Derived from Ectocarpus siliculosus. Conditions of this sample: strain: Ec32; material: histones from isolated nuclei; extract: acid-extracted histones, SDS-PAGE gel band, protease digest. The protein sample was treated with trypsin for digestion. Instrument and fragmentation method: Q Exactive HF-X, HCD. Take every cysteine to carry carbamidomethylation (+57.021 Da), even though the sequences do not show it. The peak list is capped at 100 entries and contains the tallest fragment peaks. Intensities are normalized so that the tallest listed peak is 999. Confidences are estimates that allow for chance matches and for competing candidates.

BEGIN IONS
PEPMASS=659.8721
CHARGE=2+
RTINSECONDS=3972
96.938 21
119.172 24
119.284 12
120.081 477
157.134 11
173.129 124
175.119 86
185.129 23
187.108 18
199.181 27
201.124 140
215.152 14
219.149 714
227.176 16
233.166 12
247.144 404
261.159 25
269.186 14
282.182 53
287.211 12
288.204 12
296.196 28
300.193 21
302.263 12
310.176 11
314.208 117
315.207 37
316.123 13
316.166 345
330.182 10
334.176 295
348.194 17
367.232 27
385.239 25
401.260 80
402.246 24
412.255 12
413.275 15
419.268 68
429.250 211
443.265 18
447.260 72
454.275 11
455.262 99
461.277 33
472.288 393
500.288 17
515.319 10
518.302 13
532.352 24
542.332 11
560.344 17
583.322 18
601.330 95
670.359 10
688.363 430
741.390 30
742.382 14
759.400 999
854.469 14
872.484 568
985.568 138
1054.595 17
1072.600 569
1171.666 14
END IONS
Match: FVSLIASEPSIR
Posterior probability: 99%
Lower-ranked matches: none in contention
Mods: none; Molecular formula: C60H99N15O18; Precursor error: +0.3 ppm; Backbone bonds with an ion: 10 of 11; Protein: ATP synthase gamma chain, chloroplastic (ATP, D8LBF0); Protein positions: 233-244; Protein's organism: Ectocarpus siliculosus; Precursor neutral mass: 1317.730 Da
Annotation: [(120.081, "F immonium"), (157.134, "IA-CO internal"), (173.129, "SL-CO internal"), (175.119, "y1"), (185.129, "IA internal"), (187.108, "VS internal"), (199.181, "LI-CO internal"), (201.124, "SL internal"), (219.149, "a2"), (227.176, "LI internal"), (247.144, "b2"), (282.182, "VSL-H2O internal"), (288.204, "y2"), (296.196, "SLI-H2O internal"), (300.193, "VSL internal"), (314.208, "SLI internal"), (316.166, "b3-H2O"), (334.176, "b3"), (413.275, "VSLI internal"), (419.268, "a4"), (429.250, "b4-H2O"), (447.260, "b4"), (454.275, "y4-H2O"), (455.262, "y4-NH3"), (472.288, "y4"), (532.352, "a5"), (542.332, "b5-H2O"), (560.344, "b5"), (583.322, "y5-H2O"), (601.330, "y5"), (688.363, "y6"), (741.390, "y7-H2O"), (759.400, "y7"), (854.469, "y8-H2O"), (872.484, "y8"), (985.568, "y9"), (1054.595, "y10-H2O"), (1072.600, "y10"), (1171.666, "y11")]